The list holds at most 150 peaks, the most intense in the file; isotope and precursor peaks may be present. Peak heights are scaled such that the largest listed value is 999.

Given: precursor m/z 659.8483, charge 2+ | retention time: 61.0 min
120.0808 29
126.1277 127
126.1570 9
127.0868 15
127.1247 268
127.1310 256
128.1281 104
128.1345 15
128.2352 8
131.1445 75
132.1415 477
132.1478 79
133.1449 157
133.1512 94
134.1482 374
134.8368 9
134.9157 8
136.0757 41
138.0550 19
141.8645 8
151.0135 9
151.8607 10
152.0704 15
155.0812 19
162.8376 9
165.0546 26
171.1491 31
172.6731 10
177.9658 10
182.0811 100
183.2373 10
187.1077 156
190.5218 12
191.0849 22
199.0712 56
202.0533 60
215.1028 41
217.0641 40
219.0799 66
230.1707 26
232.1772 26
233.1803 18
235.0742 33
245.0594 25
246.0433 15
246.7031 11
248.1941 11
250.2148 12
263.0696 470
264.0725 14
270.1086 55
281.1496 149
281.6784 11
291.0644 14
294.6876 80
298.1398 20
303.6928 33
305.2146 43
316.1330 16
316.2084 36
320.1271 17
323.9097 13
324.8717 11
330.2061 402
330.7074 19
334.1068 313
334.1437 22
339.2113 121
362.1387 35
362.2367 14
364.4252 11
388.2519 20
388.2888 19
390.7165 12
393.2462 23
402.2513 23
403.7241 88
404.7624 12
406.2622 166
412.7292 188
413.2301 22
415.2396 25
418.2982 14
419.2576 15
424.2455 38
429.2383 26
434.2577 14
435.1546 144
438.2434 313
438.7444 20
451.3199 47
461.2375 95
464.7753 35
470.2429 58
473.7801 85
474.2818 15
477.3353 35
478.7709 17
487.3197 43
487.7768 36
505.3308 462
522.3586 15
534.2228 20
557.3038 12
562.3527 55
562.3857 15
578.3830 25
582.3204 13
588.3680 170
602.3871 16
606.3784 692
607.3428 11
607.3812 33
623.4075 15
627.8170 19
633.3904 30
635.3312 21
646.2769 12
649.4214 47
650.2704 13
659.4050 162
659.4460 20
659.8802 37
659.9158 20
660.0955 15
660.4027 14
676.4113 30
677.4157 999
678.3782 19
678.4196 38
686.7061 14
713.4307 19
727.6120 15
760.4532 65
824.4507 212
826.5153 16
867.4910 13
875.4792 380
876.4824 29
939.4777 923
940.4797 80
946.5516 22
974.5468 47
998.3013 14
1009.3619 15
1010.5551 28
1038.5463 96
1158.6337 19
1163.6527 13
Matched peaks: y1 +Y at 182.0811 | y2 +V at 281.1496 | b1 +[+304.2071]-T at 406.2622 | b2 +V at 505.3308 | b3 +T at 606.3784 | b4 +A at 677.4157 | b5 +M[+15.9949] at 824.4507 | b6 +D at 939.4777 | b7 +V at 1038.5463 | b2-18 at 487.3197 | b3-18 at 588.3680 | b5-64 at 760.4532 | b6-64 at 875.4792 | b7-64 at 974.5468 | a2 at 477.3353 | a3 at 578.3830 | a4 at 649.4214 | a7 at 1010.5551 | DV-28 internal at 187.1077 | AM[+15.9949]-28 internal at 191.0849 | DV internal at 215.1028 | AM[+15.9949] internal at 219.0799 | M[+15.9949]D-28 internal at 235.0742 | M[+15.9949]D internal at 263.0696 | TAM[+15.9949] internal at 320.1271 | AM[+15.9949]D internal at 334.1068 | M[+15.9949]DV internal at 362.1387 | TAM[+15.9949]D internal at 435.1546 | Imm-Y at 136.0757 | tag ion at 305.2146 | reporter at 126.1277 | reporter at 127.1247 | reporter at 127.1310 | reporter at 128.1281 | reporter at 128.1345 | reporter at 131.1445 | reporter at 132.1415 | reporter at 132.1478 | reporter at 133.1449 | reporter at 133.1512 | reporter at 134.1482 | M[+15.9949]D internal iso1 at 264.0725 | b3 iso1 at 607.3812 | b4 iso1 at 678.4196 | b6-64 iso1 at 876.4824 | b6 iso1 at 940.4797
Hits:
- [+304.2071]-TVTAM[+15.9949]DVVY (confidence 99%)
PTMs: a TMTpro tag on the N-terminus and oxidation on M5
Formula: C52[13C]7H96N10[15N]2O19S
Bonds covered: 8 of 8
Termini: one end was not made by the enzyme

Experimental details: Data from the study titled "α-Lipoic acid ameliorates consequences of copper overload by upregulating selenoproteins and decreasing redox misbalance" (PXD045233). Organism: Mus musculus. Experimental condition: strain: 3T3-L1; material: preadipocytes; method: TMTpro labelling, no fractionation. The protease here was trypsin. Spectra were acquired by HCD fragmentation.